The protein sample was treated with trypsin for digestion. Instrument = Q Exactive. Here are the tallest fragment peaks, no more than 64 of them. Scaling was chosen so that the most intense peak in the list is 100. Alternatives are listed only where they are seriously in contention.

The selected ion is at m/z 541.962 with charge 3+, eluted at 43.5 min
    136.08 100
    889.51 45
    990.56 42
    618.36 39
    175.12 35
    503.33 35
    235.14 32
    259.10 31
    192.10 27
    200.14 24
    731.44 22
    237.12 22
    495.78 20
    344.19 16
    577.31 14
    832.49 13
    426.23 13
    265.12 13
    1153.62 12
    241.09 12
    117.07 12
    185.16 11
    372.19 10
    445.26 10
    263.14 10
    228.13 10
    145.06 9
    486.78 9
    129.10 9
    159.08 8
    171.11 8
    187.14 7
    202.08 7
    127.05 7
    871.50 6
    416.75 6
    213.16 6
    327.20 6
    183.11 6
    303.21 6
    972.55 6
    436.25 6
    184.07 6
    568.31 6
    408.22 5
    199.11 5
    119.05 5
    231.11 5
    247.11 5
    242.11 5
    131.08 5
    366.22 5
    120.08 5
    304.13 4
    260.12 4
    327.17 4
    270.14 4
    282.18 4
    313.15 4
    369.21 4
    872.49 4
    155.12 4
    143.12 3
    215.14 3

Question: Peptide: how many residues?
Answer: Number of residues: 15.

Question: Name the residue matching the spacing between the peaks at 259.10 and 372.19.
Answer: The distance between the peaks is 113.09, which fits the residue mass of leucine or isoleucine (L/I), 113.08.

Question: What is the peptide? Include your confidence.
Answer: GSNLVYTGTLDSLKR (prob. 0.99)

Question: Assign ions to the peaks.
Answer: 175.12 y(1) +R, 303.21 y(2) +K, 503.33 y(4) +SL, 618.36 y(5) +D, 731.44 y(6) +L, 366.22 y(6)(2+), 832.49 y(7) +T, 416.75 y(7)(2+), 889.51 y(8) +G, 445.26 y(8)(2+), 990.56 y(9) +T, 495.78 y(9)(2+), 1153.62 y(10) +Y, 577.31 y(10)(2+), 145.06 b(2) +GS, 259.10 b(3) +N, 372.19 b(4) +L, 200.14 y(3)-NH3(2+), 871.50 y(8)-H2O, 872.49 y(8)-NH3, 436.25 y(8)-H2O(2+), 972.55 y(9)-H2O, 486.78 y(9)-H2O(2+), 568.31 y(10)-H2O(2+), 127.05 b(2)-H2O, 241.09 b(3)-H2O, 117.07 a(2), 231.11 a(3), 344.19 a(4), 131.08 internal-TG-CO, 159.08 internal-TG, 184.07 internal-SN-H2O, 185.16 internal-LV-CO, 187.14 internal-TL-CO, 202.08 internal-SN, 213.16 internal-LV, 215.14 internal-TL, 228.13 internal-NL, 235.14 internal-VY-CO, 237.12 internal-YT-CO, 242.11 internal-TGT-H2O, 247.11 internal-YT-H2O, 260.12 internal-TGT, 263.14 internal-VY, 265.12 internal-YT, 327.20 internal-NLV, 136.08 imm(Y)